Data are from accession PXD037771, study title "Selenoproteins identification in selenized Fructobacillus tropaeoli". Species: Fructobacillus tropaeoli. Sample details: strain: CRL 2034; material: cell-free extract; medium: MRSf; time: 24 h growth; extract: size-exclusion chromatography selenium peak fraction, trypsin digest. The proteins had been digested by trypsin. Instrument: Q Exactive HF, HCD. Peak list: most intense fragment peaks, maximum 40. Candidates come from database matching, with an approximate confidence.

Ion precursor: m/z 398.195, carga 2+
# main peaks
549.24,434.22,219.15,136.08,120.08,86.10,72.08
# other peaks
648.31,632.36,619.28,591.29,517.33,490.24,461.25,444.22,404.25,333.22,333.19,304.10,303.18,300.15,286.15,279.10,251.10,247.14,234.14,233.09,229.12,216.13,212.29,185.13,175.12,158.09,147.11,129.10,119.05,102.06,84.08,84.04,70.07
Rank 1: FVDMGAR
Certainty: 99%
Monoisotopic mass: 794.3745 Da; Share of listed intensity explained: 56%; Bond coverage: 5 of 6; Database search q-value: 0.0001; From protein: ATP-dependent zinc metalloprotease FtsH (ftsH, A0ABN9YVI6); Residues: 214-220
Assigned peaks: 72.08 [Imm-V] | 120.08 [Imm-F] | 158.09 [y1-NH3] | 175.12 [y1] | 219.15 [a2] | 247.14 [b2] | 286.15 [y3-NH3] | 303.18 [y3] | 304.10 [int(DMG)] | 434.22 [y4] | 549.24 [y5] | 648.31 [y6]